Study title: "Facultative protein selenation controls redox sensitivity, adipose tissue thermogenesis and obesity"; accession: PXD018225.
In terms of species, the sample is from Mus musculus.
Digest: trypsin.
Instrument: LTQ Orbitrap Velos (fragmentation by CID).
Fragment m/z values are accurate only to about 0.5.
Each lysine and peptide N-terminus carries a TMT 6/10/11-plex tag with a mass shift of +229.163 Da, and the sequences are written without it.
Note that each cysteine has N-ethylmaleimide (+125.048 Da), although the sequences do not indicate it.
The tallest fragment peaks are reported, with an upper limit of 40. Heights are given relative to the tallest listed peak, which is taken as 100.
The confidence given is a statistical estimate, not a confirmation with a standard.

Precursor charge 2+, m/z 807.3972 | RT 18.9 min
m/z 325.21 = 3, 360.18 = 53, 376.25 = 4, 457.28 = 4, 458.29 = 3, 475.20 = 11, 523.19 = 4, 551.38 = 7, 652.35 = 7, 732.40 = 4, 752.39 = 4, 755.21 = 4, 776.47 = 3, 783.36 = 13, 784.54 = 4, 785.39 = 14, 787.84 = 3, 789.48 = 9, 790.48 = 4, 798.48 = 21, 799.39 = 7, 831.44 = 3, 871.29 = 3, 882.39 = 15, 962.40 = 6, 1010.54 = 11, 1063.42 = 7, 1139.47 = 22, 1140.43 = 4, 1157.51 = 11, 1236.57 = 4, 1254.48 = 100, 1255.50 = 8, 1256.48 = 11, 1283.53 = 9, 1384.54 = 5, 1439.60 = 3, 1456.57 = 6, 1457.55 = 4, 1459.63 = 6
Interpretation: TGYTMVQEN[+0.9840]GQR, probability 0.98
Chemical formula: C64[13C]4H109N18[15N]O24S
Monoisotopic mass: 1612.7718 Da
Error: +5.0 ppm
Explained intensity: 75%
Backbone bonds with an ion: 9 of 11
Protein: RNA-binding protein 47 (Rbm47, Q91WT8)
Position in protein: 42-53
Precursor neutral mass: 1612.780 Da
Order not shown by the fragments: G2-Y3, G10-Q11
Interpreted peaks: 1254.48 -> b(9); 360.18 -> y(3) or a(2); 1139.47 -> b(8); 798.48 -> precursor-18^2; 882.39 -> b(6); 783.36 -> b(5); 475.20 -> y(4); 1010.54 -> b(7); 1283.53 -> y(11); 1255.50 -> b(9)+i; 1063.42 -> y(9); 652.35 -> b(4); 551.38 -> b(3); 962.40 -> y(8); 784.54 -> b(5)+i; 457.28 -> y(4)-18; 1236.57 -> b(9)-18; 732.40 -> y(6); 1140.43 -> b(8)+i; 831.44 -> y(7); 1439.60 -> b(11)